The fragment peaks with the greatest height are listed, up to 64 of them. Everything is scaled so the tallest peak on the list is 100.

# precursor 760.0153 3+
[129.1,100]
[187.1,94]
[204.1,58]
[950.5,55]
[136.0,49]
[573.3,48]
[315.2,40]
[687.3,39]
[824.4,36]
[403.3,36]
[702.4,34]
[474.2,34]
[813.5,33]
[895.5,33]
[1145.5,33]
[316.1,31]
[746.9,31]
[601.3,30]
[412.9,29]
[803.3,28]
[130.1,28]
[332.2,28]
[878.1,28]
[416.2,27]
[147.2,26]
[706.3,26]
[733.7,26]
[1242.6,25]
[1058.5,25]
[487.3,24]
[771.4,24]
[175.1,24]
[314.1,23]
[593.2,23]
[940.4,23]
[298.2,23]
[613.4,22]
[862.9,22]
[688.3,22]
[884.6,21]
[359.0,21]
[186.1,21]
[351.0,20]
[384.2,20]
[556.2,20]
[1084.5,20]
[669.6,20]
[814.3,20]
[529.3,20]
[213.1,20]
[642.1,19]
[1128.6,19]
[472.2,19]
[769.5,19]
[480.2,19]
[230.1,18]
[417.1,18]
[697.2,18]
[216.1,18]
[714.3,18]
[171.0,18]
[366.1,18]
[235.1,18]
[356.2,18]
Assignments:
y1 +K	147.2
y2 +G	204.1
y3 +Q	332.2
y4 +A	403.3
y5 +A	474.2
y6 +V	573.3
y8 +HN	824.4
y8²⁺	412.9
y9 +A	895.5
y10 +Y	1058.5
y11 +S	1145.5
y14²⁺ +CMI	746.9
y16²⁺ +YV	878.1
y1-H2O	129.1
y2-H2O	186.1
y2-NH3	187.1
y3-H2O	314.1
y6-NH3	556.2
y11-NH3	1128.6
b5 or y7	687.3
Imm-Y	136.0
Interpretation: KS(ph)DIYVCMISYAHNVAAQGK
How sure: tentative, 45%
Could also be: KSDIYVCMIS(ph)YAHNVAAQGK, tentative, 45%
The fragments leave the site open.
Organism: Rattus norvegicus
Observed mass: 2277.024 Da

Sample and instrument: Source species: Rattus norvegicus. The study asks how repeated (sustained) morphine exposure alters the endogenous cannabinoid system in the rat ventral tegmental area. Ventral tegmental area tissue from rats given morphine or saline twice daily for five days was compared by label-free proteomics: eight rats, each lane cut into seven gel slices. Recorded for this sample: strain: Sprague Dawley; material: ventral tegmental area tissue; extract: RIPA lysate, SDS-PAGE in-gel trypsin digest. The experiment used Orbitrap Fusion Lumos as its mass spectrometer. Fragment masses are of low resolution, good to about 0.5 m/z.